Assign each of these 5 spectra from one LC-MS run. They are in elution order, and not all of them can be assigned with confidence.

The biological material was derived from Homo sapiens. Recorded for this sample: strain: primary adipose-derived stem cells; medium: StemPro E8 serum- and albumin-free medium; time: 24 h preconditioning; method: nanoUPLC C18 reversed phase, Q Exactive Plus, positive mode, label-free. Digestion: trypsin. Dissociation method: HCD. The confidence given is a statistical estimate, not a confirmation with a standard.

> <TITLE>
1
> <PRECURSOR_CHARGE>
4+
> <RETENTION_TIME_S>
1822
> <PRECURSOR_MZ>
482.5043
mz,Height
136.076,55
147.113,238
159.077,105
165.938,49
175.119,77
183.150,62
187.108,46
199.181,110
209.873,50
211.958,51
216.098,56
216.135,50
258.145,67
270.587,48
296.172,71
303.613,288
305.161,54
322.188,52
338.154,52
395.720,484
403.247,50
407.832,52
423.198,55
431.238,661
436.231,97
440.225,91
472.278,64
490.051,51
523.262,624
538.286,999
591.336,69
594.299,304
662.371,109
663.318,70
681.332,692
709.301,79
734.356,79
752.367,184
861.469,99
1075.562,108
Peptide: RPLHSAQAVDVASASNFR isolated at M+1
Estimated confidence: 0.90
Close rivals: nothing close
PTMs: none
Formula: C82H132N28O26
Protein match: Aminopeptidase B (RNPEP, Q9H4A4)
Location: 15-32
Neutral mass: 1925.988 Da (M+1 peak)
Marked peaks: internal SA 159.077, y1 175.119, internal VAS 258.145, b5(2+) 296.172, y2-17 305.161, y2 322.188, b7(2+) 395.720, b8(2+) 431.238, y3 436.231, y4 523.262, b10(2+) 538.286, b5 591.336, y5 594.299, b6 662.371, y6-18 663.318, y6 681.332, y7-18 734.356, y7 752.367, b8 861.469, b10 1075.562

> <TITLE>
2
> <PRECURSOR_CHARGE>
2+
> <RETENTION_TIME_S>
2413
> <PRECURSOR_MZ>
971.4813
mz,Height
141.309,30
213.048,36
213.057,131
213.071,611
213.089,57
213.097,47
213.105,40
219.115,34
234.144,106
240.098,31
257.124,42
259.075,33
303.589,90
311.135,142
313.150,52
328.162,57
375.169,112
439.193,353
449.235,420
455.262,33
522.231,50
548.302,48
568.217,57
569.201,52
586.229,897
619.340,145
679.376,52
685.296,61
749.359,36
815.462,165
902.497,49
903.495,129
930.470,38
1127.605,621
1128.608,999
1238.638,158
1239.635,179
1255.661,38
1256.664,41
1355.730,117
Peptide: QAQQMVQ[+0.9840]PQSPVAVSQSK
Estimated confidence: 0.45
Close rivals: QAQQMVQPQ[+0.9840]SPVAVSQSK (confidence 0.40); another sequence or form (confidence 0.15)
Protein match: Fibronectin (FN1, P02751)
Location: 32-49
Neutral mass: 1940.948 Da
Marked peaks, taking the likeliest candidate: y2 234.144, internal QQ 257.124, b3-17 311.135, internal PQS 313.150, b3 328.162, b4-17 439.193, y4 449.235, y5 548.302, y6 619.340, y8 815.462, y9 902.497, y11 1127.605, y12-18 1238.638, y12-17 1239.635, y13 1355.730

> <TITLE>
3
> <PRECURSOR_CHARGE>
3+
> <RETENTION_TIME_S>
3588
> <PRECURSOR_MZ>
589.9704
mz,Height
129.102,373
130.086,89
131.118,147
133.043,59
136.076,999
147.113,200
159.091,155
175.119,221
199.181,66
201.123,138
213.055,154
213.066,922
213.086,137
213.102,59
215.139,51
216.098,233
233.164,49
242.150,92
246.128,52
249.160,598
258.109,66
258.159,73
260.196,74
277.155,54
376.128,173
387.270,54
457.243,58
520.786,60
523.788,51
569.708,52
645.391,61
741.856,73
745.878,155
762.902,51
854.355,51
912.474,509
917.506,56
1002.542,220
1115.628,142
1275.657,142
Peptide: YISQC[+57.0215]IDEIKQELK isolated at M+1
Estimated confidence: 0.90
Close rivals: nothing close
PTMs: carbamidomethylation on C5
Formula: C77H127N19O26S
Protein match: AP-3 complex subunit delta-1 (AP3D1, O14617)
Location: 35-48
Neutral mass: 1766.889 Da (M+1 peak)
Marked peaks: y1-18 129.102, y1-17 130.086, imm C(cam) 133.043, imm Y 136.076, y1 147.113, a2 249.160, y2 260.196, b2 277.155, internal SQC[+57.0215] 376.128, y5 645.391, y12(2+) 745.878, y8 1002.542, y9 1115.628, y10 1275.657

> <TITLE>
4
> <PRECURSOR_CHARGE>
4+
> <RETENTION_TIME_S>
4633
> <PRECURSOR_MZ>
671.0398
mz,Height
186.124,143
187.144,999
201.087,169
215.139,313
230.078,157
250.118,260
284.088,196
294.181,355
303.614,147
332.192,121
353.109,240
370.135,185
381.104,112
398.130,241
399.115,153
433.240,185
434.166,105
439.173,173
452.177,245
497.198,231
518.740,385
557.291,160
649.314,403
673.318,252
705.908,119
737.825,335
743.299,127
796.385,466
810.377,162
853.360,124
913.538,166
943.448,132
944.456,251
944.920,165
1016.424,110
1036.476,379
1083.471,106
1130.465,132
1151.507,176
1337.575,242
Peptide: EGDNVNYDWIHWDPEHSYEFK isolated at M+1
Estimated confidence: 0.90
Close rivals: nothing close
PTMs: none
Formula: C123H158N30O39
Protein match: 1,4-alpha-glucan-branching enzyme (GBE1, Q04446)
Location: 167-187
Neutral mass: 2680.130 Da (M+1 peak)
Marked peaks: b3-18 284.088, y2 294.181, b4-18 398.130, b4-17 399.115, internal HWD 439.173, b5-18 497.198, y8(2+) 518.740, y5 673.318, y11(2+) 737.825, internal PEHSYE 743.299, y6 810.377, y14(2+) 944.920, y8 1036.476, y16(2+) 1083.471, y9 1151.507, y10 1337.575

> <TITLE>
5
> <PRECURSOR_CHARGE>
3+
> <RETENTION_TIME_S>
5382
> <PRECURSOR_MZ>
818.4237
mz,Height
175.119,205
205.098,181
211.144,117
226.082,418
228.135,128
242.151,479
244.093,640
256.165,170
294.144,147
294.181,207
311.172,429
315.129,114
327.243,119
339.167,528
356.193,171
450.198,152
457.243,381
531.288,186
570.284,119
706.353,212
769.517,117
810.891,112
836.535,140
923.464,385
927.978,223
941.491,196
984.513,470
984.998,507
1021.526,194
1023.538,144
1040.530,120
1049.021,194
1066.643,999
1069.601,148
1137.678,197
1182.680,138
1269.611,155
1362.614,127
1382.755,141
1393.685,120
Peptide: ENLQLNQETEAIKEELLYFK isolated at M+1
Estimated confidence: 0.90
Close rivals: nothing close
PTMs: none
Formula: C110H174N26O37
Protein match: N-acetyltaurine hydrolase (PTER, Q96BW5)
Location: 69-88
Neutral mass: 2452.249 Da (M+1 peak)
Marked peaks: b2-18 226.082, b2 244.093, y2 294.181, b3-18 339.167, internal NLQ 356.193, y3 457.243, y15(2+) 927.978, y7 941.491, y16(2+) 984.513, y8 1069.601, y9 1182.680, y11 1382.755